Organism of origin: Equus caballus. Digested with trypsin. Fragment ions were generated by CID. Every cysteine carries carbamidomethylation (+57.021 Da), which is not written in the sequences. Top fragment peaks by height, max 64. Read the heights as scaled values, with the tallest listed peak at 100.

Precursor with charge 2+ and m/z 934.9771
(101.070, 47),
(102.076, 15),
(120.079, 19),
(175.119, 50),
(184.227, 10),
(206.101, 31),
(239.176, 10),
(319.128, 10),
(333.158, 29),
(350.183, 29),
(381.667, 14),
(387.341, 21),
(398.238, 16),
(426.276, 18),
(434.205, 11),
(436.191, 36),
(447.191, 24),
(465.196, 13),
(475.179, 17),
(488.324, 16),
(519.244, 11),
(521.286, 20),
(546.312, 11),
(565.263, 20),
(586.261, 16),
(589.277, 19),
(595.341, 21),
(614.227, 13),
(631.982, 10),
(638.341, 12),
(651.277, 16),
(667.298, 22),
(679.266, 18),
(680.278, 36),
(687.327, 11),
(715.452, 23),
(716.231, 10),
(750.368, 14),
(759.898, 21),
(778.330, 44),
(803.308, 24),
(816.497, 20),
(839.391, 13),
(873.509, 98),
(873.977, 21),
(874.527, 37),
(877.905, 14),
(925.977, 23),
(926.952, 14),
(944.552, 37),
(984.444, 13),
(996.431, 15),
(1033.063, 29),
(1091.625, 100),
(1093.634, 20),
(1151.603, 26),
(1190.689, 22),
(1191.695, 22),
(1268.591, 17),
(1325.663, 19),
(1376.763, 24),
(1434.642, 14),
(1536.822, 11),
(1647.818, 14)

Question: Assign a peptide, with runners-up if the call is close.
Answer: FGQCWVFAGTLNTVLR, probability 99%

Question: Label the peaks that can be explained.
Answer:
y1: 175.119
y4: 488.324
y6: 715.452
y7: 816.497
y8: 873.509
y9: 944.552
y10: 1091.625
y10++: 546.312
y11: 1190.689
y12: 1376.763
y13: 1536.822
b3: 333.158
b5: 679.266
b6: 778.330
b8: 996.431
y13-H2O++: 759.898
y14-NH3: 1647.818
b4-H2O: 475.179
prec-H2O++: 925.977
Q immonium: 101.070
F immonium: 120.079
y11 M+1: 1191.695